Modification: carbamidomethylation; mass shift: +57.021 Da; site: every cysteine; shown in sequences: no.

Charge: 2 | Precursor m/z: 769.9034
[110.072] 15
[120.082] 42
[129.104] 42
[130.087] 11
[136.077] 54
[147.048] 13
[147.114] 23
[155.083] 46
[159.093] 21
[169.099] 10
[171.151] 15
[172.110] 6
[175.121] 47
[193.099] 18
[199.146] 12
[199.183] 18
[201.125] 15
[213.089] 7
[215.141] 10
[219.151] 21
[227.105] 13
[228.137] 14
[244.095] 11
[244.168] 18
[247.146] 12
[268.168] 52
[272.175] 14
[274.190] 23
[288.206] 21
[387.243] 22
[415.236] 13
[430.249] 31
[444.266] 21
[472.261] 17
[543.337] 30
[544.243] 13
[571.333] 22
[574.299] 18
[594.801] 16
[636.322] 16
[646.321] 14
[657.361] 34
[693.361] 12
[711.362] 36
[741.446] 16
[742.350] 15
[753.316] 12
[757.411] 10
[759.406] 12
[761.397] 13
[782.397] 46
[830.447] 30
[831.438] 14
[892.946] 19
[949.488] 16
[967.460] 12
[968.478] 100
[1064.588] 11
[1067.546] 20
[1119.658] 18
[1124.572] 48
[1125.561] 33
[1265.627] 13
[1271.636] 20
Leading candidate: PGLFGVWAHNGEVR (prob. 99%)
Formula: C71H103N21O18 | Monoisotopic mass: 1537.7790 Da | Matched intensity: 50% | Bonds covered: 10 of 13 | Measured neutral mass: 1537.792 Da | Residues the ladder does not order: P1-G2, N10-E12
Fragment matches: 175.121 -> y1; 274.190 -> y2; 574.299 -> y5; 711.362 -> y6; 782.397 -> y7; 968.478 -> y8; 1067.546 -> y9; 1124.572 -> y10; 1271.636 -> y11; 636.322 -> y11++; 155.083 -> b2; 268.168 -> b3; 415.236 -> b4; 472.261 -> b5; 571.333 -> b6; 757.411 -> b7; 1265.627 -> b12; 387.243 -> a4; 444.266 -> a5; 543.337 -> a6; 761.397 -> prec-NH3++; 110.072 -> Imm-H; 120.082 -> Imm-F; 159.093 -> Imm-W

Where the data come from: The sample comes from Homo sapiens. Spectra were acquired by HCD fragmentation.